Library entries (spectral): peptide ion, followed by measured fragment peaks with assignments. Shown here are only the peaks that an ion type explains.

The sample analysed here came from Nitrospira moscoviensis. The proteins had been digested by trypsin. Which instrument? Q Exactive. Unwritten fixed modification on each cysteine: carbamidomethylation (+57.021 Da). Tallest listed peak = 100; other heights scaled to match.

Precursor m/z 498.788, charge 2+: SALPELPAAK
70.066 35 imm. P
84.045 2 imm. E-H2O
84.081 8 imm. K-NH3
86.097 100 imm. L/I
102.055 3 imm. E
129.102 13 y1-H2O
130.086 6 y1-NH3
131.081 13 a2
141.102 4 int(PA-CO)
147.112 10 y1
159.076 25 b2
169.097 7 int(PA)
183.149 2 int(LP-CO)
199.107 7 int(PE-CO)
200.139 3 y2-H2O
201.123 2 y2-NH3
211.143 2 int(LP)
218.149 10 y2
227.102 15 int(PE)
240.133 10 int(PAA)
272.160 3 b3
282.180 2 int(ALP)
340.186 8 int(LPE)
353.217 3 int(LPAA)
363.212 34 y7++
386.238 36 y4
508.277 3 int(PELPA)
579.307 3 int(PELPAA)
628.364 8 y6
725.416 18 y7
Probability: 99%

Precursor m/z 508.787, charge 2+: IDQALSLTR
84.044 10 imm. Q-NH3
86.096 100 imm. L/I
101.071 15 imm. Q
175.118 13 y1
201.122 79 a2
211.106 11 b2-H2O
229.117 39 b2
276.166 5 y2
315.128 5 int(DQA)
357.174 5 b3
385.727 6 y7-H2O++
389.247 3 y3
476.279 16 y4
589.366 30 y5
660.399 17 y6
771.431 4 y7-NH3
788.458 11 y7
903.484 11 y8
Probability: 99%

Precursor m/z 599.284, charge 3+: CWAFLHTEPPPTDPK
129.102 46 y1-H2O
130.086 14 y1-NH3
133.042 13 a1
147.112 29 y1
159.090 12 imm. W
226.154 21 y2-H2O
244.164 100 y2
296.159 4 int(PPT)
314.133 9 int(PTD)
319.121 59 a2
347.116 15 b2
398.215 5 int(FLH)
411.186 37 int(PPTD)
418.154 13 b3
460.236 11 y4
465.209 5 int(HTEP)
508.239 54 int(PPPTD)
557.291 6 y5
654.342 12 y6
681.333 8 y12-NH3++
751.397 27 y7
Probability: 99%

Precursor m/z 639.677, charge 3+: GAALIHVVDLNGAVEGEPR
175.118 64 y1
200.103 21 b3
228.134 14 int(GAV)
255.145 31 y2-NH3
272.171 84 y2
458.232 49 y4
563.334 15 b6
569.267 17 y5-H2O
587.274 100 y5
662.401 14 b7
686.347 44 y6
876.500 21 b9
Probability: 99%